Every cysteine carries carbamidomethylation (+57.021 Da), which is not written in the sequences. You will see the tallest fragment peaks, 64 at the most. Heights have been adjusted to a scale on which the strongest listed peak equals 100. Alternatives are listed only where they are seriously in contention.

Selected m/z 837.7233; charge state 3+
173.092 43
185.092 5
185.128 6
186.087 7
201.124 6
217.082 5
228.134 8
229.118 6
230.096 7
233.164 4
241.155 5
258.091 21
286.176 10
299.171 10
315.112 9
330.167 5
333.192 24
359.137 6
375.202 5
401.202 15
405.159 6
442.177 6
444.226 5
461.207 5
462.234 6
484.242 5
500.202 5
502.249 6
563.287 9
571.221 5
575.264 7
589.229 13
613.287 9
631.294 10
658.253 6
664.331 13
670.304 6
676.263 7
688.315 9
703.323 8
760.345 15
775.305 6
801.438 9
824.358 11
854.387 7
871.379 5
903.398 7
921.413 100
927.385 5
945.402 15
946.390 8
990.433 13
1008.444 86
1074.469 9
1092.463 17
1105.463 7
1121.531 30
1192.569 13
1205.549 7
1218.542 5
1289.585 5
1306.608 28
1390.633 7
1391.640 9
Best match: TALDTEGPCFINALSPCTTEWK 0.99
Modifications: only the fixed ones
Elemental formula: C109H167N27O37S2
Explained intensity: 87%
Backbone bonds with an ion: 18 of 21
Measured neutral mass: 2510.148 Da
Residues whose order the peaks leave open: T1-A2, P8-C9, W21-K22
Ions assigned: y2 at 333.192, y3 at 462.234, y4 at 563.287, y5 at 664.331, y6 at 824.358, y7 at 921.413, y7^2+ at 461.207, y8 at 1008.444, y9 at 1121.531, y10 at 1192.569, y11 at 1306.608, b2 at 173.092, b3 at 286.176, b4 at 401.202, b5 at 502.249, b6 at 631.294, b7 at 688.315, b9 at 945.402, b10 at 1092.463, b11 at 1205.549, b13 at 1390.633, y3-H2O at 444.226, y7-H2O at 903.398, y8-H2O at 990.433, y11-NH3 at 1289.585, b5-H2O at 484.242, b6-H2O at 613.287, b7-H2O at 670.304, b9-H2O at 927.385, internal SP at 185.092, internal AL at 185.128, internal NA at 186.087, internal LS at 201.124, internal DT at 217.082, internal IN at 228.134, internal LD at 229.118, internal PC-CO at 230.096, internal PC at 258.091, internal INA at 299.171, internal GPC at 315.112, internal LDT at 330.167, internal PCT at 359.137, internal FIN at 375.202, internal PCF at 405.159, internal PCTTE at 589.229, internal PCFINA at 703.323, internal PCTTEW at 775.305, b9 isotope at 946.390, b13 isotope at 1391.640

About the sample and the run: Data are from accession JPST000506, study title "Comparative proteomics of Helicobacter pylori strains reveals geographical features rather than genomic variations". The sample: organism: Helicobacter pylori. Protease used: trypsin.